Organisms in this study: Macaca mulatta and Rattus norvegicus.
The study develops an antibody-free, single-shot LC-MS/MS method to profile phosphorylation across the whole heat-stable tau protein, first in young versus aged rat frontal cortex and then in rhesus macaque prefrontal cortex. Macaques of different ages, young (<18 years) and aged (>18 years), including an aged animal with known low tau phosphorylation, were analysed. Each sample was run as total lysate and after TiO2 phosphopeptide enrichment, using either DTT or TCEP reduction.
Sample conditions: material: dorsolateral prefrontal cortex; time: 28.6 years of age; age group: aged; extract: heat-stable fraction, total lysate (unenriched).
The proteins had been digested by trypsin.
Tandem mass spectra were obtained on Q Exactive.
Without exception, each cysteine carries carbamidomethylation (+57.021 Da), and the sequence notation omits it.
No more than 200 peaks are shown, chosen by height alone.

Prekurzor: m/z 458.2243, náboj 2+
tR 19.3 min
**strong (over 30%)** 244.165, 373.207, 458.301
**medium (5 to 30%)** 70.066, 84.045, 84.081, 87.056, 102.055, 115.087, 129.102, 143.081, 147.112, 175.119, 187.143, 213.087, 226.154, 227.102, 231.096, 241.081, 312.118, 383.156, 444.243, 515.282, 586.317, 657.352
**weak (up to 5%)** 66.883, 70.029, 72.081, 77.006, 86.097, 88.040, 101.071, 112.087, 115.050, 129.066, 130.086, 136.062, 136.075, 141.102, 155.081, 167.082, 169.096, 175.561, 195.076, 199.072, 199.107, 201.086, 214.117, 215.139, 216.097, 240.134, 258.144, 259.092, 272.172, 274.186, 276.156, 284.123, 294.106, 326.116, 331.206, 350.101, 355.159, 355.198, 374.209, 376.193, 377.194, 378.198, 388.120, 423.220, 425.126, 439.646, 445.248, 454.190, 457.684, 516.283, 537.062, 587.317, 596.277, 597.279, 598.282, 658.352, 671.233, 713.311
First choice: EEAAAAPEK [very high]
PTMs: none | Elemental formula: C38H62N10O16 | Monoisotopic mass: 914.4345 Da | Error: -0.5 ppm | Share of listed intensity explained: 43% | Bonds covered: 7 of 8 | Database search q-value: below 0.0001 | Residues the ladder does not order: none
Ions assigned: y1 at 147.112; y2 at 276.156; y3 at 373.207; y4 at 444.243; y5 at 515.282; y5^2 at 258.144; y6 at 586.317; y7 at 657.352; b2 at 259.092; y1-H2O at 129.102; y1-NH3 at 130.086; y3-H2O at 355.198; b2-H2O at 241.081; b3-H2O at 312.118; b4-H2O at 383.156; b5-H2O at 454.190; a1 at 102.055; a2 at 231.096; internal AAA at 214.117; internal AAP at 240.134; immonium P at 70.066; immonium E-H2O at 84.045; immonium K-NH3 at 84.081; y3 13C at 374.209; y4 13C at 445.248; y5 13C at 516.283; y6 13C at 587.317; y7 13C at 658.352